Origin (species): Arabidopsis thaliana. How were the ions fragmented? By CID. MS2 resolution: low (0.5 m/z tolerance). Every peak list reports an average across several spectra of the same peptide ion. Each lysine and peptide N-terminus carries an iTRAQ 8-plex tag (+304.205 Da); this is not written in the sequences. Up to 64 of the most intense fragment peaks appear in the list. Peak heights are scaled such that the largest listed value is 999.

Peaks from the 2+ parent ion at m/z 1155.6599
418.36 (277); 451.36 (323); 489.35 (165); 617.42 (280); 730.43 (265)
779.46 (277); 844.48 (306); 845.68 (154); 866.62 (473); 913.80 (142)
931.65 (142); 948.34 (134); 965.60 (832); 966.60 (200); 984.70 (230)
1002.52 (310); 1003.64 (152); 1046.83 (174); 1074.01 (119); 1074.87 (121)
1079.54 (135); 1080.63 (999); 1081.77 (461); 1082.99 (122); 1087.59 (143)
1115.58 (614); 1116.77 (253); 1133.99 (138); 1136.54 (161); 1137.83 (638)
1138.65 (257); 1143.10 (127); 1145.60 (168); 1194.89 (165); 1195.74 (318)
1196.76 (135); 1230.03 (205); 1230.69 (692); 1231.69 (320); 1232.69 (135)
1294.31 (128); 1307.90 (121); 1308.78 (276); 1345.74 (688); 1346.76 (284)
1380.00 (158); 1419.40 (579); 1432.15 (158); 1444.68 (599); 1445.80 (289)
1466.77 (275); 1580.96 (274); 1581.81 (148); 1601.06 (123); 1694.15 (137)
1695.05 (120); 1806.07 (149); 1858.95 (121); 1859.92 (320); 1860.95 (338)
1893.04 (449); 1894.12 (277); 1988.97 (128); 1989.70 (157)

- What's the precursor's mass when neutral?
  The expression (m/z − 1.00728) × 2 evaluates to 2309.305 Da.

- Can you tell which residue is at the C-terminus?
  It is lysine (K).

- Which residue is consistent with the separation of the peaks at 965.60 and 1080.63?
  The gap comes to 115.03. The residue that fits is aspartate (D), residue mass 115.03.

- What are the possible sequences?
  IAQLNSAIDDVSSQLK (confident, 99%)

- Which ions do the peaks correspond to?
  y7 (1080.63) | y6 (965.60) | b9 (1230.69) | b10 (1345.74) | b8 (1115.58) | b11 (1444.68) | y5 (866.62) | y7 isotope (1081.77) | y15 (1893.04) | b15 isotope (1860.95) | y1 (451.36) | b9 isotope (1231.69) | b15 (1859.92) | y8 (1195.74) | b7 (1002.52) | b5 (844.48) | b11 isotope (1445.80) | b10 isotope (1346.76) | b3 (617.42) | b1 (418.36) | y4 (779.46) | y15 isotope (1894.12) | y9 (1308.78) | y11 (1466.77) | y12 (1580.96) | b4 (730.43) | b8 isotope (1116.77) | b7-H2O (984.70) | y6 isotope (966.60) | b2 (489.35) | b7 isotope (1003.64) | y12 isotope (1581.81) | b6 (931.65) | y8 isotope (1196.76)

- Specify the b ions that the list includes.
  b1, b2, b3, b4, b5, b6, b7, b8, b9, b10, b11 and b15.

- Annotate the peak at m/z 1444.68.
  The peak at m/z 1444.68 is assigned to b11, which represents the first 11 residues (IAQLNSAIDDV), charge 1+.

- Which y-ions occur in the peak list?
  y1, y4, y5, y6, y7, y8, y9, y11, y12 and y15.